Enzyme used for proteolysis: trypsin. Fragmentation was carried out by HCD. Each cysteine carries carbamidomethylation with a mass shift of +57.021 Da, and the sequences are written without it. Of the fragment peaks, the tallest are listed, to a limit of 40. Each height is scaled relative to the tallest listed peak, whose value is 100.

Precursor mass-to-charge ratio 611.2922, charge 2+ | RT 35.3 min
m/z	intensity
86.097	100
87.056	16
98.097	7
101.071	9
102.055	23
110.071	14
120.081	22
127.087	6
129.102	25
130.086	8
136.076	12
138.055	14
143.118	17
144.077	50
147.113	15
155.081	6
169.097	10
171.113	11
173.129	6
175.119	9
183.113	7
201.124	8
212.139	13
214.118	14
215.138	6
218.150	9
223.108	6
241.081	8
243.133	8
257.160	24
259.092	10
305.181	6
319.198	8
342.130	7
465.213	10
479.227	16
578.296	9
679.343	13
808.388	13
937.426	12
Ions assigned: imm L/I at 86.097, a1 at 87.056, imm E at 102.055, y1-H2O at 129.102, y1-NH3 at 130.086, internal GL-CO at 143.118, a2 at 144.077, y1 at 147.113, internal GL at 171.113, y2-NH3 at 201.124, internal TI at 215.138, y2 at 218.150, internal EE-H2O at 241.081, internal LE at 243.133, a3 at 257.160, internal EE at 259.092, y3 at 305.181, y4 at 465.213, y5 at 578.296, y6 at 679.343, y7 at 808.388, y8 at 937.426
Top hit: NGLEETICSAK
Reliability: 99%
Calculated mass: 1220.5707 Da; Mass error: -0.7 ppm; Explained intensity: 68%; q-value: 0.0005; Measured neutral mass: 1220.570 Da; Order taken from the database: N1-L3